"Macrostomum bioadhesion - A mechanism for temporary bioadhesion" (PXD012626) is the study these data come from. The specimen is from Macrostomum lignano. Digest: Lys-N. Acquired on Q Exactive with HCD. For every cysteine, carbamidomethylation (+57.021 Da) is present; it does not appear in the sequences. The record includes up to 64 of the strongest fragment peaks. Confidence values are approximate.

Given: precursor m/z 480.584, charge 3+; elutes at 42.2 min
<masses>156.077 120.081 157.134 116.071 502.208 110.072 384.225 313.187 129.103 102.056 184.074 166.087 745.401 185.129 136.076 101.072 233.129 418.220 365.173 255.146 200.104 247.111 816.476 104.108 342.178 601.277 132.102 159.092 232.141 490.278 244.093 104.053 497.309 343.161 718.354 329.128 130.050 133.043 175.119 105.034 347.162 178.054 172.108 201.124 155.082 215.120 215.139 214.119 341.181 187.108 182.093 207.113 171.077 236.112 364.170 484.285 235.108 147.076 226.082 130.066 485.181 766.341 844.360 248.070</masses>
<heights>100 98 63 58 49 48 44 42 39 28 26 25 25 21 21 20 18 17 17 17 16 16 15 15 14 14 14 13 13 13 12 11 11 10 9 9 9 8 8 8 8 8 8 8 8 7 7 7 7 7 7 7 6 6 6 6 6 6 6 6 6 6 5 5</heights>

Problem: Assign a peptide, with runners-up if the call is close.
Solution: AIQAIVNEVCSVH (prob. 0.99)

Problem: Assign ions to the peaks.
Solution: {"156.08": "y1", "255.15": "y2", "342.18": "y3", "502.21": "y4", "601.28": "y5", "844.36": "y7", "185.13": "b2", "313.19": "b3", "384.23": "b4", "497.31": "b5", "157.13": "a2", "343.16": "VNE internal", "101.07": "Q immonium", "102.06": "E immonium", "110.07": "H immonium", "133.04": "C(cam) immonium"}

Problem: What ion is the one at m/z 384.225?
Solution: You are looking at b4 at m/z 384.225, which corresponds to the first 4 residues (AIQA), charge 1+.